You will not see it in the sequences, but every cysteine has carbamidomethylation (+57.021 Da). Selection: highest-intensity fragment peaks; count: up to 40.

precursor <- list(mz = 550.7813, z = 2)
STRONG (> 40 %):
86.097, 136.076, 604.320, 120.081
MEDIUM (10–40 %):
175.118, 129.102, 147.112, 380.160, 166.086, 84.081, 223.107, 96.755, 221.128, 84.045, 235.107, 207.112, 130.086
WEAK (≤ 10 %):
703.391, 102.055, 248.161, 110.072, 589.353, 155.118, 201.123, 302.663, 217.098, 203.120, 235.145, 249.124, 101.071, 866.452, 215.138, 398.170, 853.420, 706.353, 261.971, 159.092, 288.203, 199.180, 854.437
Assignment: FSYVPFGAGR (confidence 0.90)
Modified residues: none
Theoretical neutral mass: 1099.5451 Da
Precursor mass error: +2.7 ppm
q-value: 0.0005
Protein match: Lanosterol 14-alpha demethylase (TRIADDRAFT_22681, B3RQX0)
Measured neutral mass: 1099.548 Da
Residues the ladder does not order: F1-S2, P5-G9
Annotation: 120.081 (imm F); 136.076 (imm Y); 175.118 (y(1)); 207.112 (a(2)); 217.098 (b(2)-H2O); 235.107 (b(2)); 302.663 (y(6)(2+)); 380.160 (b(3)-H2O); 398.170 (b(3)); 604.320 (y(6)); 703.391 (y(7)); 866.452 (y(8))

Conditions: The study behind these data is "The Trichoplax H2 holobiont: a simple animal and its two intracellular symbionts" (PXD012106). This sample is of Trichoplax sp. H2 origin. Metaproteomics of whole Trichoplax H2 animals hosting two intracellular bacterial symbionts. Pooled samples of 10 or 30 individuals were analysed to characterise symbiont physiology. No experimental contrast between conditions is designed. Recorded for this sample: material: whole animals. The protease used was trypsin. Measured on Q Exactive (HCD).